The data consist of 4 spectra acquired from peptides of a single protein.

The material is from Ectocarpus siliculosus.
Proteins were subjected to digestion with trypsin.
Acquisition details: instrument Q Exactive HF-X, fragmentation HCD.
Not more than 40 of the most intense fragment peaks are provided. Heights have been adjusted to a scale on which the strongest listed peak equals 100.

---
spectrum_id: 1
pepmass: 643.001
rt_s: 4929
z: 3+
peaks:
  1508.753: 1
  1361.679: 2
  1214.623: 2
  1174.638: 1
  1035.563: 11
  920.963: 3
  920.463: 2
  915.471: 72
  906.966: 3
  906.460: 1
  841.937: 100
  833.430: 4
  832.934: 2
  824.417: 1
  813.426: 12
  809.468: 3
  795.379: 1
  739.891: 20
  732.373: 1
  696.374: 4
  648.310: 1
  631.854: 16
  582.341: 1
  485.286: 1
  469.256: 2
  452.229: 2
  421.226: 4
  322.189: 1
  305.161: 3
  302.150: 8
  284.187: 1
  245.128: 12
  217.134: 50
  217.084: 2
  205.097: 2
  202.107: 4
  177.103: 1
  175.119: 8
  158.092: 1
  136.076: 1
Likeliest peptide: PFGFSEARPENLLFFR
Confidence: 0.99
Fragment annotation: 158.092 [y(1)-NH3], 175.119 [y(1)], 177.103 [internal FG-CO], 205.097 [internal FG], 217.084 [internal SE], 217.134 [a(2)], 245.128 [b(2)], 302.150 [b(3)], 305.161 [y(2)-NH3], 322.189 [y(2)], 452.229 [y(3)-NH3], 469.256 [y(3)], 582.341 [y(4)], 631.854 [y(10)^2+], 696.374 [y(11)^2+], 739.891 [y(12)^2+], 809.468 [y(6)], 813.426 [y(13)^2+], 832.934 [y(14)-H2O^2+], 833.430 [y(14)-NH3^2+], 841.937 [y(14)^2+], 906.460 [y(15)-H2O^2+], 906.966 [y(15)-NH3^2+], 915.471 [y(15)^2+], 1035.563 [y(8)], 1174.638 [y(9)-NH3]

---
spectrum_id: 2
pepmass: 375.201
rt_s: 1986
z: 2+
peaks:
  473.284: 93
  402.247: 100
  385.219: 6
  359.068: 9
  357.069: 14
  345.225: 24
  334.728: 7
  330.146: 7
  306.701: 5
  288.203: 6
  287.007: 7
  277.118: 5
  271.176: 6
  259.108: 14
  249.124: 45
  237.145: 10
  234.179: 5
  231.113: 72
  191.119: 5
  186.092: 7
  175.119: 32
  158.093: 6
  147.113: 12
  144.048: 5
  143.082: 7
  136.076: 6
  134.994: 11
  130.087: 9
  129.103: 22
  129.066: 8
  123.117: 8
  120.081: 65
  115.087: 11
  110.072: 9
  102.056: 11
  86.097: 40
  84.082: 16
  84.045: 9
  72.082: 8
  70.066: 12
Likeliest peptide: EFAGGLR
Confidence: 0.99
Fragment annotation: 84.045 [imm(E-H2O)], 86.097 [imm(L/I)], 102.056 [a(1)], 120.081 [imm(F)], 129.066 [internal AG], 158.093 [y(1)-NH3], 175.119 [y(1)], 237.145 [y(5)^2+], 249.124 [a(2)], 259.108 [b(2)-H2O], 271.176 [y(2)-NH3], 277.118 [b(2)], 288.203 [y(2)], 330.146 [b(3)-H2O], 345.225 [y(3)], 385.219 [y(4)-NH3], 402.247 [y(4)], 473.284 [y(5)]

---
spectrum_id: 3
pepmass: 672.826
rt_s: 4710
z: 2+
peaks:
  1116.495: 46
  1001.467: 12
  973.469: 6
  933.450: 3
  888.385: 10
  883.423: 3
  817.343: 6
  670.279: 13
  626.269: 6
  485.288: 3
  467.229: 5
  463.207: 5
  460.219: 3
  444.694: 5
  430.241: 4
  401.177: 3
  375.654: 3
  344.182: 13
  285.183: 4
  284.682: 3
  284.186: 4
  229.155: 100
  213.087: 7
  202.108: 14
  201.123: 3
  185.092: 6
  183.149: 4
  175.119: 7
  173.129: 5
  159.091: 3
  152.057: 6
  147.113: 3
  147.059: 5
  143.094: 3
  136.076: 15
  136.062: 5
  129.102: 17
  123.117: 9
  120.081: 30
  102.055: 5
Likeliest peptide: DREPGDFALDPL
Confidence: 0.99
Fragment annotation: 102.055 [imm(E)], 120.081 [imm(F)], 185.092 [internal DP-CO], 213.087 [internal DP], 229.155 [y(2)], 344.182 [y(3)], 401.177 [b(3)], 444.694 [b(8)^2+], 670.279 [b(6)], 817.343 [b(7)], 888.385 [b(8)], 973.469 [a(9)], 1001.467 [b(9)], 1116.495 [b(10)]

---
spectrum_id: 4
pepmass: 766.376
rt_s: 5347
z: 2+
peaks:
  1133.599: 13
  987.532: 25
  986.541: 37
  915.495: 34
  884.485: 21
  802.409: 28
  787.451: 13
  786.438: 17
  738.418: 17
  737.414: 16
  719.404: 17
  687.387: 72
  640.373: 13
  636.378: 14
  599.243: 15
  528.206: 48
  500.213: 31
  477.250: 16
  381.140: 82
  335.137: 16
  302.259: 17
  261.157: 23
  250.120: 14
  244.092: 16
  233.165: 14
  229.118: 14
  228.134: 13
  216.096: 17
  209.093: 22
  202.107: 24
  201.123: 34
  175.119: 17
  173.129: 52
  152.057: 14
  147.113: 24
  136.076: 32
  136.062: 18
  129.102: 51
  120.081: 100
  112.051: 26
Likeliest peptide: EPGDFALDPLNLCK
Confidence: 0.99
Fragment annotation: 120.081 [imm(F)], 129.102 [y(1)-H2O], 147.113 [y(1)], 201.123 [internal LD-CO], 209.093 [b(2)-H2O], 228.134 [internal LN], 229.118 [internal LD], 250.120 [y(2)], 381.140 [b(4)-H2O], 477.250 [y(4)], 528.206 [b(5)-H2O], 599.243 [b(6)-H2O], 687.387 [y(6)], 802.409 [y(7)], 915.495 [y(8)], 986.541 [y(9)], 1133.599 [y(10)]

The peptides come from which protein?
Light harvesting complex protein (LHCP30, D7FQJ9).

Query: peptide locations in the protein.
EFAGGLR (39-45), PFGFSEARPENLLFFR (59-74), DREPGDFALDPL (147-158), EPGDFALDPLNLCK (149-162).

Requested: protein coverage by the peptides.
The peptides cover 39 of the 203 residues, i.e. 19%.